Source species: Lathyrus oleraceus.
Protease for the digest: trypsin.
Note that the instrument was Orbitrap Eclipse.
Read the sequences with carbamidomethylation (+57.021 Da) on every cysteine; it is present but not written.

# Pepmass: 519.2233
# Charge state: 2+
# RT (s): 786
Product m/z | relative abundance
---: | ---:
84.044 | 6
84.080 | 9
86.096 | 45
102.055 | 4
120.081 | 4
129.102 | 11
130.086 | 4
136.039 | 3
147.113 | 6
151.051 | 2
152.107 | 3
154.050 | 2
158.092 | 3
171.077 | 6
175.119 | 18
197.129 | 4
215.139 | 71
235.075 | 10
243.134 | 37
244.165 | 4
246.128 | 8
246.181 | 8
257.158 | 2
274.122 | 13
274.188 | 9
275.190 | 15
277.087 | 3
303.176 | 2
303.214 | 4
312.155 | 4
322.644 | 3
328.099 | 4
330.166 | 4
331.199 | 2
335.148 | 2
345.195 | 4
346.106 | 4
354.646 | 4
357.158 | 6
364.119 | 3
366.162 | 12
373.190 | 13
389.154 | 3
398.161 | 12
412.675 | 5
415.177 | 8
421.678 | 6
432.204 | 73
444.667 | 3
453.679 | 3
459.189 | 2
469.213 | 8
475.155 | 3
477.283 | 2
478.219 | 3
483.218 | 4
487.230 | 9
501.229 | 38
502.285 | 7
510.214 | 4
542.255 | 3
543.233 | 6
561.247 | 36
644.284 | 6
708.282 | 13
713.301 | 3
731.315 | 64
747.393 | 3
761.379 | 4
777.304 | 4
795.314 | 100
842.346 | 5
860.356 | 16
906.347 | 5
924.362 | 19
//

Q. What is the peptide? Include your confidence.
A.
1) LESM(+15.99)EPCR | 0.99

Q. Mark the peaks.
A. 84.044: imm(E-H2O), 86.096: imm(L/I), 102.055: imm(E), 158.092: y1-NH3, 175.119: y1, 215.139: a2, 235.075: int. SM(+15.99), 243.134: b2, 277.087: int. M(+15.99)E, 312.155: b3-H2O, 322.644: y5-CH4SO++, 330.166: b3, 335.148: y2, 346.106: int. ESM(+15.99)-H2O, 354.646: y5++, 364.119: int. ESM(+15.99), 366.162: y6-CH4SO++, 389.154: y6-H2O++, 398.161: y6++, 415.177: y3-NH3, 432.204: y3, 453.679: y7-H2O++, 459.189: b4-H2O, 510.214: precursor-H2O++, 543.233: y4-H2O, 561.247: y4, 644.284: y5-CH4SO, 708.282: y5, 731.315: y6-CH4SO, 777.304: y6-H2O, 795.314: y6, 860.356: y7-CH4SO, 906.347: y7-H2O, 924.362: y7

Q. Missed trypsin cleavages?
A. Missed cleavages: none.

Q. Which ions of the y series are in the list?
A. y1, y2, y3, y4, y5, y6 and y7.

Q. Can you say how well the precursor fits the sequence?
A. The m/z should be 519.2232 in theory, so the error is +0.3 ppm.